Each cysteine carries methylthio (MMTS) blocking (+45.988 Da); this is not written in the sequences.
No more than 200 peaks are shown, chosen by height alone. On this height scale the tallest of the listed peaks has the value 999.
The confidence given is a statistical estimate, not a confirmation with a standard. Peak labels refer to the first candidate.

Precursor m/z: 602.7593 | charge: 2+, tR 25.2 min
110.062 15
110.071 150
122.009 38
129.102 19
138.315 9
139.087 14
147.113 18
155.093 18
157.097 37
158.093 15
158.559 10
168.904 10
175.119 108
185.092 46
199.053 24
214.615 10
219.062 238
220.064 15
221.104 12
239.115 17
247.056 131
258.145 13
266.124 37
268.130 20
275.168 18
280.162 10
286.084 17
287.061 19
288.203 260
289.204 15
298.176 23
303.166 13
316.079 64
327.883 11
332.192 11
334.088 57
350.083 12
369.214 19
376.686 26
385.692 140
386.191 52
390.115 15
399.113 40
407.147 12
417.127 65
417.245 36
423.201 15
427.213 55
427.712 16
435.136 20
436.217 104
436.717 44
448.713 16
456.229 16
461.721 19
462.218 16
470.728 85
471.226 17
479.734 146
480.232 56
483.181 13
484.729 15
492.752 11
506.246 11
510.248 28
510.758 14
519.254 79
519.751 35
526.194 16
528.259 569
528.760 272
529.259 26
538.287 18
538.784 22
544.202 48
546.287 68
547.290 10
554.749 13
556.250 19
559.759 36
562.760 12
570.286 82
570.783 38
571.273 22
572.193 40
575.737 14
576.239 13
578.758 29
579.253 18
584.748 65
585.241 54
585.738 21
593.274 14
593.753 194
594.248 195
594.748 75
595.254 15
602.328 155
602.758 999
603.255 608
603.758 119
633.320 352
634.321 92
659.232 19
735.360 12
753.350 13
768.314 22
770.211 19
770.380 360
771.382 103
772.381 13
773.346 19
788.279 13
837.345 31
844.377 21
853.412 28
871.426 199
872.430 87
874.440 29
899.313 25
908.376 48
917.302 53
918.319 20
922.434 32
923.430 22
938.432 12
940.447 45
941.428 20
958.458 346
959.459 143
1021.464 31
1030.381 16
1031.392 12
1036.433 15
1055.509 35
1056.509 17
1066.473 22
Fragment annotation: 175.12 [y1], 288.20 [y2], 417.25 [y3], 546.29 [y4], 633.32 [y5], 770.38 [y6], 385.69 [y6++], 871.43 [y7], 436.22 [y7++], 958.46 [y8], 479.73 [y8++], 1055.51 [y9], 528.26 [y9++], 247.06 [b2], 334.09 [b3], 435.14 [b4], 572.19 [b5], 659.23 [b6], 917.30 [b8], 158.09 [y1-NH3], 753.35 [y6-NH3], 376.69 [y6-H2O++], 853.41 [y7-H2O], 427.21 [y7-H2O++], 940.45 [y8-H2O], 941.43 [y8-NH3], 470.73 [y8-H2O++], 519.25 [y9-H2O++], 316.08 [b3-H2O], 417.13 [b4-H2O], 122.01 [a1], 219.06 [a2], 544.20 [a5], 593.75 [p-H2O++], 594.25 [p-NH3++], 602.76 [p++], 157.10 [PS-CO internal], 185.09 [PS internal], 221.10 [TH-H2O internal], 239.12 [TH internal], 423.20 [PSTH internal], 483.18 [HSEE internal], 110.07 [immonium H], 220.06 [a2 iso1], 289.20 [y2 iso1], 386.19 [y6++ iso1], 427.71 [y7-H2O++ iso1], 436.72 [y7++ iso1], 471.23 [y8-H2O++ iso1], 480.23 [y8++ iso1], 519.75 [y9-H2O++ iso1], 528.76 [y9++ iso1], 529.26 [y9++ iso2], 547.29 [y4 iso1], 594.75 [p-NH3++ iso1], 595.25 [p-NH3++ iso2], 603.26 [p++ iso1], 603.76 [p++ iso2], 634.32 [y5 iso1], 771.38 [y6 iso1], 772.38 [y6 iso2], 872.43 [y7 iso1], 959.46 [y8 iso1], 1056.51 [y9 iso1]
Best match: CPSTHSEELR
How sure: very strong
Other candidates: none
Chemical formula: C47H77N15O18S2
Backbone bonds with an ion: 9 of 9
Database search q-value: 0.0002
Protein match: Glutamate--cysteine ligase regulatory subunit (Gclm, P48508)
Species: Rattus norvegicus
Precursor neutral mass: 1203.504 Da
Stretches of unproven order: none

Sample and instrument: Species of origin: Rattus norvegicus. Sample conditions: strain: BXH6 recombinant inbred; material: liver; genotype: wild type. Proteins were cut into peptides with trypsin. Spectra were recorded on Orbitrap Exploris 480 using HCD fragmentation.